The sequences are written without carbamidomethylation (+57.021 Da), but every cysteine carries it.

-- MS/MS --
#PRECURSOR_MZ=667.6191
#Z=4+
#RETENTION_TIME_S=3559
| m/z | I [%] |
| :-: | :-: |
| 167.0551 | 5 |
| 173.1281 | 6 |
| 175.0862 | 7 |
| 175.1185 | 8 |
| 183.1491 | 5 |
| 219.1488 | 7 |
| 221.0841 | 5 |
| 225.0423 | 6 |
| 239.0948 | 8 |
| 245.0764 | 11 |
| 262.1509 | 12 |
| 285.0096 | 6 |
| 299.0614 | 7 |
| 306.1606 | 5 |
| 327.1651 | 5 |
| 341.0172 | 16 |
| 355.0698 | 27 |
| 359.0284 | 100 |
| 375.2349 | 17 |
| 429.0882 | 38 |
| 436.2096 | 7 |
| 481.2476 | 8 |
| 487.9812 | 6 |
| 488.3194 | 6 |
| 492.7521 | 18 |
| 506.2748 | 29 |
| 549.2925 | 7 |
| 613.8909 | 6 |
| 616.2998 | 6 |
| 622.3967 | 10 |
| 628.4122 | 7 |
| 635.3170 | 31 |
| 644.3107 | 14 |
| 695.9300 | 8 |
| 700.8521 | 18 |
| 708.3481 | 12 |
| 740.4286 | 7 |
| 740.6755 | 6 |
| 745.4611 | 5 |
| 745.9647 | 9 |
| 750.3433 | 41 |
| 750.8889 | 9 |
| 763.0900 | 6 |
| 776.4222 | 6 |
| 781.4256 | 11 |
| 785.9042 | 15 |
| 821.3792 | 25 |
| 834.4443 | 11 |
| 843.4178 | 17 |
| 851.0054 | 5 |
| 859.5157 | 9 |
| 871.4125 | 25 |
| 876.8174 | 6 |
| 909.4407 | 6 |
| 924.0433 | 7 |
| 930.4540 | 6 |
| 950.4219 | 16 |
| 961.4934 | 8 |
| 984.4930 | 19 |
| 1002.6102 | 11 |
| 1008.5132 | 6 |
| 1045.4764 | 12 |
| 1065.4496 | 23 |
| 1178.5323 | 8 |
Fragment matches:
* 175.1185 = y1 +R
* 262.1509 = y2 +S
* 375.2349 = y3 +L
* 506.2748 = y4 +M
* 635.3170 = y5 +E
* 750.3433 = y6 +D
* 821.3792 = y7 +A
* 950.4219 = y8 +E
* 1065.4496 = y9 +D
* 1178.5323 = y10 +L
* 1002.6102 = b8
* 622.3967 = b10^2+ +KL
* 695.9300 = b11^2+ +F
* 745.4611 = b12^2+ +V
* 859.5157 = b14^2+ +LD
* 924.0433 = b15^2+ +E
* 851.0054 = b14-NH3^2+
* 488.3194 = internal KLFV
* 745.9647 = b12^2+ isotope
Top candidate: KVLRTQYIKLFVLDEADEMLSR
Confidence: 0.99
Other possibilities: nothing close
Modifications: none | Share of listed intensity explained: 34% | Bond coverage: 13 of 21 | Order not shown by the fragments: K1-I8, K9-L10

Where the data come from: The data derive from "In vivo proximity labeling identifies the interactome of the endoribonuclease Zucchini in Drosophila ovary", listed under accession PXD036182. The sample comes from Drosophila melanogaster. Sample details: material: ovary; extract: streptavidin-enriched biotinylated peptides. The protein sample was treated with trypsin for digestion. Instrument and fragmentation method: Orbitrap Eclipse, HCD.